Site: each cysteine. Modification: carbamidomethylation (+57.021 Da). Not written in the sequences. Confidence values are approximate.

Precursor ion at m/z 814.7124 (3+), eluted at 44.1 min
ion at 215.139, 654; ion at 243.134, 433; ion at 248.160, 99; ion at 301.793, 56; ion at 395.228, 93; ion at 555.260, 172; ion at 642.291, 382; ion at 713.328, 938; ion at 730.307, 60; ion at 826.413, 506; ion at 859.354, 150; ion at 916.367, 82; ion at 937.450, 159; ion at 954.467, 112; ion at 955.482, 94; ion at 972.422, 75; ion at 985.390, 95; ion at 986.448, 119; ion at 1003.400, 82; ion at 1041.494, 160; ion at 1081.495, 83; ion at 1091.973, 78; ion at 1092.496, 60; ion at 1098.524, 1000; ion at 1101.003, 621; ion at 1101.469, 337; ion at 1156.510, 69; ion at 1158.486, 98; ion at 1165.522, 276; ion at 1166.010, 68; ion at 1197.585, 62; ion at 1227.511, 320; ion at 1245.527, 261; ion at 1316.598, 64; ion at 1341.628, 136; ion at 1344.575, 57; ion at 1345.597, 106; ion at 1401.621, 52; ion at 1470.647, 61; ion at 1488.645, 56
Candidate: IEGGDDRTQEGSVGSQIASCFTK 99%
Modified residues: only the fixed ones
Elemental formula: C99H160N30O40S
Share of listed intensity explained: 76%
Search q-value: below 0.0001
From protein: CREG-like beta-barrel domain-containing protein (SMACR_05242, A0A8S8ZVR1)
Organism: Sordaria macrospora
Observed mass: 2441.115 Da
Order not fixed by the main ion series: I1-E2, G3-Q9, T22-K23
Peak labels: 1098.524 y10, 713.328 y6, 215.139 a2, 826.413 y7, 243.134 b2, 642.291 y5, 1101.469 b10, 1227.511 b12-H2O, 1245.527 b12, 555.260 y4, 1041.494 y9, 937.450 y8-NH3, 1341.628 y13, 954.467 y8, 248.160 y2, 1158.486 b11, 395.228 y3, 1081.495 y10-NH3, 1091.973 y21-NH3++, 972.422 b9, 1156.510 y22-NH3++, 1197.585 y11, 1470.647 b15-H2O, 1488.645 b15, 1401.621 b14

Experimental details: The sample comes from Sordaria macrospora. The sample: strain: R19027 (wild type); genotype: wild type; genome: PRJNA391581; material: mycelium; time: 7 days; medium: BMM liquid medium; method: trypsin digestion, pH 8. Protease used: trypsin.